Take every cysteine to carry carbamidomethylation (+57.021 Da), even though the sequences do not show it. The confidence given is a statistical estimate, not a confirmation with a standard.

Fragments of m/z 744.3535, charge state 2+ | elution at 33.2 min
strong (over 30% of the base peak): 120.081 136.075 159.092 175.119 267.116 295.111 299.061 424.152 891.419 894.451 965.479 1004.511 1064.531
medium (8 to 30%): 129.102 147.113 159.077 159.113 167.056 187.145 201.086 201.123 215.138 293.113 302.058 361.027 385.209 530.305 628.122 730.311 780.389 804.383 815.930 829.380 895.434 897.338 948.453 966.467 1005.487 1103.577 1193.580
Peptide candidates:
- MYEVANSYVQQR - near certain, 99%
Precursor error: +3.3 ppm; Share of listed intensity explained: 53%; Cleavages seen: 7 of 11; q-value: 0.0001; From protein: Rhoptry neck protein RON2 (TGGT1_300100, S7UGV9); Taxon: Toxoplasma gondii; Order not shown by the fragments: M1-Y2, S7-Y8, V9-Q11
Matched peaks: a2+ 267.116, y8+ 965.479, Imm-Y 136.075, b2+ 295.111, y7+ 894.451, b3+ 424.152, y1+ 175.119, y9+ 1064.531, y4+ 530.305, y6+ 780.389, YE internal 293.113, y10+ 1193.580, y8-NH3+ 948.453

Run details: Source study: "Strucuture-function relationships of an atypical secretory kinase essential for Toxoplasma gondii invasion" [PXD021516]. The sample was sourced from Toxoplasma gondii GT1. Digested with trypsin. Instrument = Q Exactive Plus.